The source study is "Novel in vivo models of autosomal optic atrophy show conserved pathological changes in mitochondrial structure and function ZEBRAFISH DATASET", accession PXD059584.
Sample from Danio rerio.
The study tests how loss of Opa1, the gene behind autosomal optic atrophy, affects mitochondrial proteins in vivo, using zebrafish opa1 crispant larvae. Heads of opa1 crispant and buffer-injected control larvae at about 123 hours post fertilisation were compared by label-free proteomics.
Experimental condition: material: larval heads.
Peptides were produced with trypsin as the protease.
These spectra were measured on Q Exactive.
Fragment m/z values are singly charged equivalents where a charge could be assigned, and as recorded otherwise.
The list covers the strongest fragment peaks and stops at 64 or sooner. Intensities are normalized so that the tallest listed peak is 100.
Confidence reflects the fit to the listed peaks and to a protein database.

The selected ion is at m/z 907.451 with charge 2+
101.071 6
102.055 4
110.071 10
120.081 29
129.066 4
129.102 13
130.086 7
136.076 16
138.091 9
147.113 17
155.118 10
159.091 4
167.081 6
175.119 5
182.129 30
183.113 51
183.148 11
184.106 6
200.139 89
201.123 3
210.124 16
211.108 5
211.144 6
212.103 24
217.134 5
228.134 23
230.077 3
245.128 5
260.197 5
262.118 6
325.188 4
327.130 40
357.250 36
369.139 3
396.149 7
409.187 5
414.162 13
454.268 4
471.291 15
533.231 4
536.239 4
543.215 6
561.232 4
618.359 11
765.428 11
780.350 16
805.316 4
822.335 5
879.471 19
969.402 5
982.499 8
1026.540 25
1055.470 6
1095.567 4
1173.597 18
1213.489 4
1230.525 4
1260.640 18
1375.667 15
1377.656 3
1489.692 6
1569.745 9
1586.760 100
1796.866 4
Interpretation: QVPNDSFFNFFNPIK (very strong, 99%)
Molecular formula: C87H120N20O23
Explained intensity: 71%
Protein: Nucleosome assembly protein 1-like 4b isoform X1 (nap1l4b, A0AC58FZ21)
Protein positions: 280-294
Organism: Danio rerio
Assignments: 1586.76 = y13+, 200.14 = a2+, 327.13 = internal PND, 357.25 = y3+, 120.08 = immonium F, 1026.54 = y8+, 212.10 = internal PN, 228.13 = b2+, 879.47 = y7+, 1260.64 = y10+, 1173.60 = y9+, 147.11 = y1+, 210.12 = b2-H2O+, 1375.67 = y11+, 471.29 = y4+, 129.10 = y1-H2O+, 414.16 = internal PNDS, 183.15 = internal PI-CO, 618.36 = y5+, 765.43 = y6+, 1569.75 = y13-NH3+, 130.09 = y1-NH3+, 101.07 = a1+, 184.11 = internal PN-CO, 262.12 = internal FN, 211.14 = internal PI, 211.11 = b2-NH3+, 260.20 = y2+, 409.19 = internal FFN, 561.23 = internal PNDSF, 325.19 = b3+, 454.27 = y4-NH3+, 230.08 = internal ND